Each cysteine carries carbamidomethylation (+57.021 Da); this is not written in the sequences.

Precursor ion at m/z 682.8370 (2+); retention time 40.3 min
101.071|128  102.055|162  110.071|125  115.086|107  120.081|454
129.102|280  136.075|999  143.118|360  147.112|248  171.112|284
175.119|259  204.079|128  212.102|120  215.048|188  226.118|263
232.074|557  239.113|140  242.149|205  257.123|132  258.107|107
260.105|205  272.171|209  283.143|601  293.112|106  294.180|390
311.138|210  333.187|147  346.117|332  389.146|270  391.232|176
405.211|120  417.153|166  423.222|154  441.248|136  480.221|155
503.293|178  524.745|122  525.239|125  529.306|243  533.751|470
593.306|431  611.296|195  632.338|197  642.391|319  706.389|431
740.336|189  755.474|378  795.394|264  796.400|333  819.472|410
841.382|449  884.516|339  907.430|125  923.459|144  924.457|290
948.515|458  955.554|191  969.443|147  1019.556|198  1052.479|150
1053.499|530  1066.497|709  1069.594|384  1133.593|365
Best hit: ACNAELIIM[+15.9949]GTR [almost certain]
Modifications: oxidation on M9; Formula: C55H97N17O19S2; Calculated monoisotopic mass: 1363.6588 Da; Precursor error: +0.5 ppm; Backbone bonds with an ion: 9 of 11; Residues whose order the peaks leave open: A1-C2, G10-T11
Assignments: E immonium = 102.055, y1 = 175.119, a2 = 204.079, b2 = 232.074, y3 = 333.187, b3 = 346.117, b4 = 417.153, y4 = 480.221, y5-64 = 529.306, y5 = 593.306, y6-64 = 642.391, y6 = 706.389, y7-64 = 755.474, y7 = 819.472, y8-64 = 884.516, y8 = 948.515, y9-64 = 955.554, y9 = 1019.556, y10-64 = 1069.594, y10 = 1133.593
Further peaks fit a co-eluting peptide: FYEQYESAVAR (2+), giving b2 = 311.138, y5 = 503.293, y6 = 632.338, y7 = 795.394, y8 = 923.459

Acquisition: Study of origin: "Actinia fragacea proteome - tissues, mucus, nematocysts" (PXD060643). Material from Actinia fragacea was analysed. The sample: material: nematocysts; extract: SDT buffer protein extract, trypsin digest. The proteins were cleaved with trypsin. Acquired on Q Exactive HF.